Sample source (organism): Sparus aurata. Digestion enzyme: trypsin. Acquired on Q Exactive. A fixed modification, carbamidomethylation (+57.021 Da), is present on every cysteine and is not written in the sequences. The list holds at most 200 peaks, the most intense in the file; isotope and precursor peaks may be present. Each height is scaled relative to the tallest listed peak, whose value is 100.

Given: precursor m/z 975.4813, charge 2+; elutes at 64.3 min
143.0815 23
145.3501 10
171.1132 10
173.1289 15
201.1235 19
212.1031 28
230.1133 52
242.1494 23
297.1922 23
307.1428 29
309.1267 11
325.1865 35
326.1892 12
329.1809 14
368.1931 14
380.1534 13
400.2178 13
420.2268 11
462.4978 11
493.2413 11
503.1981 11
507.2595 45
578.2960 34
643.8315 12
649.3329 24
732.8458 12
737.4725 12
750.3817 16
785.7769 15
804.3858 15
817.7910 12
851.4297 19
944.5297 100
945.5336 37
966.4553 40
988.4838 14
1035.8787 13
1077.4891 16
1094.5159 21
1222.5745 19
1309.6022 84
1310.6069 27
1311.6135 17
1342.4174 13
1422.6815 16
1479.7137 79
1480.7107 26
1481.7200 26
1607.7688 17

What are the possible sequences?
1. AASLQGLSQQDTTAASLCK (99%)

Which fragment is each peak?
307.1428 y2; 420.2268 y3; 507.2595 y4; 578.2960 y5; 649.3329 y6; 750.3817 y7; 851.4297 y8; 966.4553 y9; 1094.5159 y10; 1222.5745 y11; 1309.6022 y12; 1422.6815 y13; 1479.7137 y14; 1607.7688 y15; 804.3858 y15²⁺; 143.0815 b2; 230.1133 b3; 1077.4891 y10-NH3; 212.1031 b3-H2O; 325.1865 b4-H2O; 171.1132 int. GL; 173.1289 int. SL-CO; 201.1235 int. SL; 242.1494 int. LQ; 329.1809 int. SLQ; 400.2178 int. ASLQ; 326.1892 b4-H2O iso1; 1310.6069 y12 iso1; 1311.6135 y12 iso2; 1480.7107 y14 iso1; 1481.7200 y14 iso2

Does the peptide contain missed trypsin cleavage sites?
It has none.

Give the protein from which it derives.
Chromosome 17 open reading frame 75 (C17orf75, A0A671X414), residues 219 to 237.

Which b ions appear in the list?
b2 and b3.